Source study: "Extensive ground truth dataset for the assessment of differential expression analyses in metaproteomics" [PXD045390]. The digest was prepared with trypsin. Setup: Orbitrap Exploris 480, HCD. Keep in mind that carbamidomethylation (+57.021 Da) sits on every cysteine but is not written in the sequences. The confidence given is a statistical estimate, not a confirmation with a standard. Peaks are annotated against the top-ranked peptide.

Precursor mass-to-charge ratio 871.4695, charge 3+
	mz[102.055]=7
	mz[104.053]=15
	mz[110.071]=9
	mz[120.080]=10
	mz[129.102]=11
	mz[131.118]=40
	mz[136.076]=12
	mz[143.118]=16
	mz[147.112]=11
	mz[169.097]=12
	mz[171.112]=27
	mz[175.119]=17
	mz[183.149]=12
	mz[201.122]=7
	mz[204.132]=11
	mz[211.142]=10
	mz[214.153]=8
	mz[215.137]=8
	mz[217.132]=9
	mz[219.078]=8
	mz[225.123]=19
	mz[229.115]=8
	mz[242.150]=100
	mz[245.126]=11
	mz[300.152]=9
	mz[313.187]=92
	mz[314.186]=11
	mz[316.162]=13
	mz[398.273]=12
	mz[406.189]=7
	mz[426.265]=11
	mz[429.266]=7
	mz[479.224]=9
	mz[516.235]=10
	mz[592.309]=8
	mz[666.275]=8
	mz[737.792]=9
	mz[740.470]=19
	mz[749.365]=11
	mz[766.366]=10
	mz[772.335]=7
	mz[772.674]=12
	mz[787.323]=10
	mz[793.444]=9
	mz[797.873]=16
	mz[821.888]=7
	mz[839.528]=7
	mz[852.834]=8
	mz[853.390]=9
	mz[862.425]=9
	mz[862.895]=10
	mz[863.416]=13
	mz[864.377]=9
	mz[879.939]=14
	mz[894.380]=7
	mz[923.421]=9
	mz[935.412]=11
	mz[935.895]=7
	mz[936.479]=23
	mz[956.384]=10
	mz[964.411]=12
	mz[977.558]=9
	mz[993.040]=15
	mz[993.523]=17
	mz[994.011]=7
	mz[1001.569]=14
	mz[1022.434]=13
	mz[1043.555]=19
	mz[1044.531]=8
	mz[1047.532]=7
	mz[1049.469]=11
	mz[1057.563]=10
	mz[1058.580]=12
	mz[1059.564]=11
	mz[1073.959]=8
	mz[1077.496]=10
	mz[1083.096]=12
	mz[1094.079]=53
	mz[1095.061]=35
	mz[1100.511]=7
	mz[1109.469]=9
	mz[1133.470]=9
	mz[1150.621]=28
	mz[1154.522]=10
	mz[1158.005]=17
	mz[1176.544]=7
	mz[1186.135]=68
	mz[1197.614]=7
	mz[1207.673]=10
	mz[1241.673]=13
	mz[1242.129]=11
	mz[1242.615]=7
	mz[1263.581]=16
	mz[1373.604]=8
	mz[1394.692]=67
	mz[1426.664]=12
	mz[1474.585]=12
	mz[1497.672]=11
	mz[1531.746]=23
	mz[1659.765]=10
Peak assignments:
175.119 y1 +R
749.365 y7
1047.532 y10 +GQL
1394.692 y13 +PYS
1531.746 y14 +H
766.366 y14 2+
879.939 y16 2+ +VQ
936.479 y17 2+ +L
993.040 y18 2+ +L
1043.555 y19 2+ +T
1094.079 y20 2+ +T
1150.621 y21 2+ +I
1186.135 y22 2+ +A
242.150 b2 +IQ
313.187 b3 +A
426.265 b4 +I
821.888 y15-NH3 2+
1241.673 y23-NH3 2+
225.123 b2-NH3
214.153 a2
398.273 a4
143.118 int. GL-CO
171.112 int. GL
215.137 int. IT
102.055 E immonium
110.071 H immonium
136.076 Y immonium
Peptide candidates:
1. IQAITTLLVQHPYSGQLTSESGLR 0.99
Modifications: none | Chemical formula: C115H190N32O37 | Calculated monoisotopic mass: 2611.3970 Da | Matched intensity: 46% | Bond coverage: 12 of 23 | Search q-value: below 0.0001 | Neutral mass: 2611.387 Da